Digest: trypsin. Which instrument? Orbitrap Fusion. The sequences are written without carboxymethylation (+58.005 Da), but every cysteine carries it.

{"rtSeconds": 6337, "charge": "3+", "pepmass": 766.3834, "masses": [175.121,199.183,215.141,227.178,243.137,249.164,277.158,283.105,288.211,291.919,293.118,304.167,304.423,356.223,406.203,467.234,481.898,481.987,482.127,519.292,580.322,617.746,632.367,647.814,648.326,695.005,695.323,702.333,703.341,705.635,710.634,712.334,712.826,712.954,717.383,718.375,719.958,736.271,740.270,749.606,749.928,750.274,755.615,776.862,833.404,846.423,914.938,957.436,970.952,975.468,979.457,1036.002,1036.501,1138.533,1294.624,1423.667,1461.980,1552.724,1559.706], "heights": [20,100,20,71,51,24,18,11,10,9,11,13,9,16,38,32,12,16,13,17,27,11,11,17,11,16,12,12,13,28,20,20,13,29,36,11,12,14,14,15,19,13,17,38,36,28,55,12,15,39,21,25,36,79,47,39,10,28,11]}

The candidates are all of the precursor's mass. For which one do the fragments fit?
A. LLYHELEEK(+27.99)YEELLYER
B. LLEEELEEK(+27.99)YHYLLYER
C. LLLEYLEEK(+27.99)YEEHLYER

It is C, LLLEYLEEK(+27.99)YEEHLYER. b and y ions matched: 5 for A, 6 for B and 18 for C.

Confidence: probable
Peak identities: y1 at 175.121, y2 at 304.167, y3 at 467.234, y5 at 717.383, y6 at 846.423, y7 at 975.468, y8 at 1138.533, y9 at 1294.624, y9²⁺ at 647.814, y10 at 1423.667, y10²⁺ at 712.334, y11 at 1552.724, y11²⁺ at 776.862, y12²⁺ at 833.404, y13²⁺ at 914.938, y14²⁺ at 979.457, y15²⁺ at 1036.002, b2 at 227.178, b5 at 632.367, b9²⁺ at 580.322, y10-H2O²⁺ at 703.341, y14-NH3²⁺ at 970.952, a2 at 199.183, int LE-CO at 215.141, int LE at 243.137, int YL-CO at 249.164, int YL at 277.158, int EY at 293.118, int LLE at 356.223, int LEY at 406.203, int LLEY at 519.292, y15²⁺ iso1 at 1036.501